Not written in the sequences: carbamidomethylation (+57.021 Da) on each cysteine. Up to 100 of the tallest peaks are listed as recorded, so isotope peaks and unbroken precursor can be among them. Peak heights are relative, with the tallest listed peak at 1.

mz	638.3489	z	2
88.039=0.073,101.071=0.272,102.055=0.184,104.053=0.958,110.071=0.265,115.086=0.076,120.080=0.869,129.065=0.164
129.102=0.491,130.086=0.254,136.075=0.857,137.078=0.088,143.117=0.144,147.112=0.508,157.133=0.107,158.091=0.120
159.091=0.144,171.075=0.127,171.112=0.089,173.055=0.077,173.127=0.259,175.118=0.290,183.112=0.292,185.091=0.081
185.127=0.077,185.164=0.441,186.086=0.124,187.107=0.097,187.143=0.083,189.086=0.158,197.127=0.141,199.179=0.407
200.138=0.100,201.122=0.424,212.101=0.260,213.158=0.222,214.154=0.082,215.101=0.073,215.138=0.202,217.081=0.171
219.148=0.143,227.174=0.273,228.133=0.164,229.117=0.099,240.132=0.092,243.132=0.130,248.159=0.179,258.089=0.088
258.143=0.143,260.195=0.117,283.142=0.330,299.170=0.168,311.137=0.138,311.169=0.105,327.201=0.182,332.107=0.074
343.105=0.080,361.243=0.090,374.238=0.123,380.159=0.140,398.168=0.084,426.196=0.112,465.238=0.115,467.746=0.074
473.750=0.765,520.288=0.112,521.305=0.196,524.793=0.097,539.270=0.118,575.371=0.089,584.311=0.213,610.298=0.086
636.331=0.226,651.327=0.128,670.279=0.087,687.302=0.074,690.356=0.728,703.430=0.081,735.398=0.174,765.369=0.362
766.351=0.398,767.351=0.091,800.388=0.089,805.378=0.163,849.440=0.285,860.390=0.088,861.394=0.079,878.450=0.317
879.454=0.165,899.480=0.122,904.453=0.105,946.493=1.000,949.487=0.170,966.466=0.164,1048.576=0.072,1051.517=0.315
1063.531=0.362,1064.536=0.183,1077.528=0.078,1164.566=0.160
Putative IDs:
  VLNALNMTMIR (confidence 0.99)
Modified residues: none; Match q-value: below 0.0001; Protein's organism: Sparus aurata; Order taken from the database: V1-L2, T8-I10
Fragment ions:
175.118 y1
520.288 y4
651.327 y5
765.369 y6
878.450 y7
949.487 y8
1063.531 y9
213.158 b2
327.201 b3
158.091 y1-NH3
185.164 a2
104.053 Imm-M
879.454 y7 isotope
1064.536 y9 isotope
Further peaks fit a co-eluting peptide: TDDYGRDLSSVQTLLTK, 3+, precursor 637.99. Ions: y1 147.112, b2 217.081, y2 248.159, b3 332.107, y3 361.243, y5 575.371, y6 703.430

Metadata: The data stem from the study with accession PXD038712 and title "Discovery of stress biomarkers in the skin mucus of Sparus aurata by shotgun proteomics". The sample is from Sparus aurata. The sample: material: skin mucus; treatment: repeated net-handling. Protease: trypsin. Instrument | Q Exactive.